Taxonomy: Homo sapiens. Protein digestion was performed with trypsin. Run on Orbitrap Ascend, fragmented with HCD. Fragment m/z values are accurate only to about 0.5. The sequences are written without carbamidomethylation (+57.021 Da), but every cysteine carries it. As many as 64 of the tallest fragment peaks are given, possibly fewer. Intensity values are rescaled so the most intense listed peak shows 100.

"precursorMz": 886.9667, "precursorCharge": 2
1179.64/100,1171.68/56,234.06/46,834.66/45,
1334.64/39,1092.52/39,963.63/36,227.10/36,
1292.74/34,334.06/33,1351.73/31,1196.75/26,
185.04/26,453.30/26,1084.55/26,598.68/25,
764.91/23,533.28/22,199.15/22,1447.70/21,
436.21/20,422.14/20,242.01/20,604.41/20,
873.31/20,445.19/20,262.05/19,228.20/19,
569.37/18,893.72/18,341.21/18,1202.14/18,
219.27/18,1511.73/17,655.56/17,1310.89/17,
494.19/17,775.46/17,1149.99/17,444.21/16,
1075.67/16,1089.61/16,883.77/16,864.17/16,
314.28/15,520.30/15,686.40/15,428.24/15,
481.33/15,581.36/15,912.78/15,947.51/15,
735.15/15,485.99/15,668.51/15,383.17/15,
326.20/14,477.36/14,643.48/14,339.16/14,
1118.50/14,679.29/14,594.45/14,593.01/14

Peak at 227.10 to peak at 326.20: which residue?
They sit 99.10 apart, and that matches valine (V) (residue mass 99.07).

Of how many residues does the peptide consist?
15 residues long.

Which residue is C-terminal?
The residue is arginine (R).

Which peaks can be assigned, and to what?
y1+ 185.04, y5+ 668.51, y9+ 1084.55, y10+ 1171.68, y11+ 1334.64, y12+ 1447.70, b2+ 227.10, b3+ 326.20, a2+ 199.15

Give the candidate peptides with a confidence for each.
LLVLYSGEDDELLQR(+10) (99%)

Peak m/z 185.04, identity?
It is y1+ at m/z 185.04: the last residue (R), charge 1+.

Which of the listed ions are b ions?
b2 and b3.

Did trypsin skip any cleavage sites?
None.